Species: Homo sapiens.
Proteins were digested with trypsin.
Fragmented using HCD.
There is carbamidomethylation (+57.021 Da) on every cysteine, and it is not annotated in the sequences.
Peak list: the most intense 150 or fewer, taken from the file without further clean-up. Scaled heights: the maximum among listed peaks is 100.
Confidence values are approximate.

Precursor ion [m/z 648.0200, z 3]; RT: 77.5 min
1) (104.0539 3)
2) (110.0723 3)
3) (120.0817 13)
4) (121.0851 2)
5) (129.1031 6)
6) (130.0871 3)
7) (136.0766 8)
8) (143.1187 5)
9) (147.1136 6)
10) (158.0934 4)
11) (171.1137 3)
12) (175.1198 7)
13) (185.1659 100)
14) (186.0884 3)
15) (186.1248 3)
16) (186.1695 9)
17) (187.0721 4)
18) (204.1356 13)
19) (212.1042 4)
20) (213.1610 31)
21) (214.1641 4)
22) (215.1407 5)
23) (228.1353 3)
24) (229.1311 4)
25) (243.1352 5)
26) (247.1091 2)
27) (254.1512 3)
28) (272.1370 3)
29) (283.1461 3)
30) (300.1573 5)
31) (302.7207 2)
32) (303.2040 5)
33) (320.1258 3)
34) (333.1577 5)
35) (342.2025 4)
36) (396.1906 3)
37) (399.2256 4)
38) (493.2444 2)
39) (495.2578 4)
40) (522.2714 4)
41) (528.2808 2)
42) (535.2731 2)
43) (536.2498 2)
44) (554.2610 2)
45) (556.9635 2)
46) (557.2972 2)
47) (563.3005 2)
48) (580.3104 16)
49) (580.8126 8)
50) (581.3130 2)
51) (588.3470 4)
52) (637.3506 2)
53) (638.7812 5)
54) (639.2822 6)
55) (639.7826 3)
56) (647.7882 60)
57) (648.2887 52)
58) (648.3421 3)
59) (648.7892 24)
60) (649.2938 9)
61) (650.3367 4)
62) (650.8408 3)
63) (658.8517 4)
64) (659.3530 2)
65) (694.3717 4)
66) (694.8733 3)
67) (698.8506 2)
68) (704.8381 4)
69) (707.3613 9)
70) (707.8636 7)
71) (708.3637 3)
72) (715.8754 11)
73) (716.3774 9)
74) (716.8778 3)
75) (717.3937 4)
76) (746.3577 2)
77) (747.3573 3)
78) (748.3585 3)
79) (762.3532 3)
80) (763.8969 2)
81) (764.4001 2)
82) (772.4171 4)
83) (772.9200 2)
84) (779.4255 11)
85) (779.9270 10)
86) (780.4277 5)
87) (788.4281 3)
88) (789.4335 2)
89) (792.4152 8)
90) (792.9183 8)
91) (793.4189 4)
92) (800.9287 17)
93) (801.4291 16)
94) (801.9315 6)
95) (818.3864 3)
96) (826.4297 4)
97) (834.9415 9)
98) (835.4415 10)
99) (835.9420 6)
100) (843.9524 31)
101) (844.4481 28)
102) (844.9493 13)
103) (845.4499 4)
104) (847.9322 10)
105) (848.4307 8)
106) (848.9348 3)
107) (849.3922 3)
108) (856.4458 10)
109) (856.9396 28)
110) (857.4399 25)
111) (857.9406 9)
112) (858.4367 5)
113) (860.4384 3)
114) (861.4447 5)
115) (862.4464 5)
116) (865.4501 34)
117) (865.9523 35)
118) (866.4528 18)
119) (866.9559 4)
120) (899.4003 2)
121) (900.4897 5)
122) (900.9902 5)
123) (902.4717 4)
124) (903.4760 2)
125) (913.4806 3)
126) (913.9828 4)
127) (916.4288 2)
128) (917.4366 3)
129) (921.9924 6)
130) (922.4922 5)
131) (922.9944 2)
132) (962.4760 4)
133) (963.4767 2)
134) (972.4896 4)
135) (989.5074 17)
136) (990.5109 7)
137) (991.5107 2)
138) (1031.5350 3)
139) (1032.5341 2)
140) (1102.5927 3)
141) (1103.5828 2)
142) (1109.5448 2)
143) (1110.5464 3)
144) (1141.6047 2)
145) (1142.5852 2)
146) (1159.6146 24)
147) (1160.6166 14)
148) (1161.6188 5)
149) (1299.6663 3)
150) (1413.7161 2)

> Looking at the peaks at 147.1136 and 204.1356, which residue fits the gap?
A gap of 57.0220 fits glycine (G), residue mass 57.0215.

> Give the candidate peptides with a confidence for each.
VIEGINR[+0.9840]GLSNAEREVGK, 0.95

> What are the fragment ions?
129.1031: y1-H2O; 130.0871: y1-NH3; 143.1187: internal-GI-CO; 147.1136: y1; 158.0934: internal-NA-CO; 171.1137: internal-GI; 185.1659: a2; 186.0884: internal-NA; 186.1248: y2-H2O; 186.1695: a2 iso1; 187.0721: internal-EG; 204.1356: y2; 213.1610: b2; 214.1641: b2 iso1; 215.1407: internal-IE-CO; 228.1353: internal-IN; 243.1352: internal-IE; 272.1370: internal-NR[+0.9840]; 300.1573: internal-IEG; 303.2040: y3; 342.2025: b3; 399.2256: b4; 495.2578: y9²⁺; 580.3104: y11²⁺; 580.8126: y11²⁺ iso1; 581.3130: y11²⁺ iso2; 588.3470: y5; 650.3367: y12-NH3²⁺; 650.8408: y12-NH3²⁺ iso1; 658.8517: y12²⁺; 659.3530: y12²⁺ iso1; 707.3613: y13-NH3²⁺; 707.8636: y13-NH3²⁺ iso1; 708.3637: y13-NH3²⁺ iso2; 715.8754: y13²⁺; 716.3774: y13²⁺ iso1; 716.8778: y13²⁺ iso2; 717.3937: y6; 763.8969: y14-NH3²⁺; 764.4001: y14-NH3²⁺ iso1; 772.4171: y14²⁺; 772.9200: y14²⁺ iso1; 788.4281: y7; 789.4335: y7 iso1; 792.4152: y15-NH3²⁺; 792.9183: y15-NH3²⁺ iso1; 793.4189: y15-NH3²⁺ iso2; 800.9287: y15²⁺; 801.4291: y15²⁺ iso1; 801.9315: y15²⁺ iso2; 856.4458: y16-H2O²⁺; 856.9396: y16-NH3²⁺; 857.4399: y16-NH3²⁺ iso1; 857.9406: y16-NH3²⁺ iso2; 858.4367: y16-NH3²⁺ iso3; 861.4447: b16-NH3²⁺; 865.4501: y16²⁺; 865.9523: y16²⁺ iso1; 866.4528: y16²⁺ iso2; 866.9559: y16²⁺ iso3; 902.4717: y8; 903.4760: y8 iso1; 913.4806: y17-NH3²⁺; 913.9828: y17-NH3²⁺ iso1; 921.9924: y17²⁺; 922.4922: y17²⁺ iso1; 922.9944: y17²⁺ iso2; 989.5074: y9; 990.5109: y9 iso1; 991.5107: y9 iso2; 1102.5927: y10; 1141.6047: y11-H2O; 1142.5852: y11-NH3; 1159.6146: y11; 1160.6166: y11 iso1; 1161.6188: y11 iso2; 1299.6663: y12-NH3; 1413.7161: y13-NH3

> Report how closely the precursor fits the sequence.
The mass error is +5.3 ppm, as the calculated m/z is 648.0166.